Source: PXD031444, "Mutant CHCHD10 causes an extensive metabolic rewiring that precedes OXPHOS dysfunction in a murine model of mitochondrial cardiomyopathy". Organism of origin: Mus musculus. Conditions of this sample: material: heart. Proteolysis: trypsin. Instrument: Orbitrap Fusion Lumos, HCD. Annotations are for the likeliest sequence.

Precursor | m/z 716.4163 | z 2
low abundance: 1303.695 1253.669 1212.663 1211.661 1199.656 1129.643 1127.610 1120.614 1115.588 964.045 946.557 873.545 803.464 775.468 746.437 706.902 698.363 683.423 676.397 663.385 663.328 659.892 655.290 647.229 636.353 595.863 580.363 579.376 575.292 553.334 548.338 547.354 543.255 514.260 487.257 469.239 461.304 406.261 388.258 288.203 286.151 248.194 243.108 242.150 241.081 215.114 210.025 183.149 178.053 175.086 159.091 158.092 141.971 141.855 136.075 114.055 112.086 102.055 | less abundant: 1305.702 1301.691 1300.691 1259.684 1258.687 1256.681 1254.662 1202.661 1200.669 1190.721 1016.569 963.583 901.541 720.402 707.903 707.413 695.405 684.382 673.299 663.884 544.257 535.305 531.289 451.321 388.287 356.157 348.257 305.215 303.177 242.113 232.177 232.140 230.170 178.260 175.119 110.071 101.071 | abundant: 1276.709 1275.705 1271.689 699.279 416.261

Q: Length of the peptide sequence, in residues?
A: 10 residues long.

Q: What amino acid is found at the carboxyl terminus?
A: R, arginine.

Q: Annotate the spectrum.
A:
y1 +R: 175.12
y2 +G: 232.14
y3 +A: 303.18
y4 +L: 416.26
y5 +D: 531.29
y6 +K[TMTpro]: 963.58
y8 +NL: 1190.72
y8^2: 595.86
y9^2 +Q: 659.89
b1 +[Acetyl]-A: 114.06
b2 +Q: 242.11
b3 +N: 356.16
b4 +L: 469.24
b5 +K[TMTpro]: 901.54
b6 +D: 1016.57
b7 +L: 1129.64
y1-17: 158.09
y2-17: 215.11
y3-17: 286.15
y5-17: 514.26
y6-17: 946.56
a5: 873.55
precursor-18^2: 707.41
precursor-17^2: 707.90
internal-LAG: 242.15
internal-NLK[TMTpro]D: 775.47
imm Q: 101.07
imm R-17: 112.09
intact tag: 305.22

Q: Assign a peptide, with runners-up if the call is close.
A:
#1 [Acetyl]-AQNLK[TMTpro]DLAGR | 99%

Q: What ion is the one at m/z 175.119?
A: Assignment for m/z 175.119: y1, i.e. the last residue (R), charge 1+.

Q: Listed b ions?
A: b1, b2, b3, b4, b5, b6 and b7.